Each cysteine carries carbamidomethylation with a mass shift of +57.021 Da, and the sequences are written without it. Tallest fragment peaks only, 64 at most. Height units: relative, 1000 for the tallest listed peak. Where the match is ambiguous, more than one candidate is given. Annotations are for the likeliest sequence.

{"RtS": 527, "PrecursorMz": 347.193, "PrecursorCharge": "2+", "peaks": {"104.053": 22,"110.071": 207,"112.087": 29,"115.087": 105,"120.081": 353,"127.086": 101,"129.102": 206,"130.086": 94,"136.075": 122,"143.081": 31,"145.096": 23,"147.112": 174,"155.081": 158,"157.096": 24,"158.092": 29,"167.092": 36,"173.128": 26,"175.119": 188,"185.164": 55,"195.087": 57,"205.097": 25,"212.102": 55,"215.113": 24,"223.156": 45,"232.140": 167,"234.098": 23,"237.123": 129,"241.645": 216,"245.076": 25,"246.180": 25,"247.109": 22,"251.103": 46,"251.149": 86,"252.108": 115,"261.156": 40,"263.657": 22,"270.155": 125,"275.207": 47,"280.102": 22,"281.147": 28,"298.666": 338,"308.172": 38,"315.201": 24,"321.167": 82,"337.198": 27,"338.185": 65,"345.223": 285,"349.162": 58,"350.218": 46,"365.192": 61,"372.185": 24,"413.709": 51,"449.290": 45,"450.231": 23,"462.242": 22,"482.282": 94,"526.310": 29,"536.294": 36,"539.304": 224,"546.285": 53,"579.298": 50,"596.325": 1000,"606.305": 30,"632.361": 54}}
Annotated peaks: y(1)+ +R 175.12, y(2)+ +G 232.14, y(3)+ +L 345.22, y(4)+ +H 482.28, y(4)++ 241.65, y(5)+ +G 539.30, y(5)++ 270.16, y(6)+ +G 596.33, y(6)++ 298.67, b(2)+ +PG 155.08, b(3)+ +G 212.10, b(4)+ +H 349.16, b(5)+ +L 462.24, y(1)-NH3+ 158.09, y(2)-NH3+ 215.11, y(6)-NH3+ 579.30, a(2)+ 127.09, a(4)+ 321.17, prec-H2O++ 338.19, int. GH-CO 167.09, int. GH 195.09, int. HL-CO 223.16, int. HL 251.15, int. GGH 252.11, int. GHL 308.17, int. GGHL 365.19, Imm-H 110.07, Imm-R-NH3 112.09
What it could be:
1. PGGHLGR	0.99
PTMs: none
Monoisotopic mass: 692.3718 Da
Bond coverage: 6 of 6
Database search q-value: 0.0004
Observed mass: 692.371 Da

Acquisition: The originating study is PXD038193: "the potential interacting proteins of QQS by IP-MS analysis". In terms of species, the sample is from Arabidopsis thaliana. Recorded for this sample: material: anthers; time: flower stage 12-15; genotype: QQS overexpression (35S:QQS-GFP); extract: anti-GFP immunoprecipitation. The sample was digested using trypsin. Mass spectrometer LTQ, fragmentation HCD.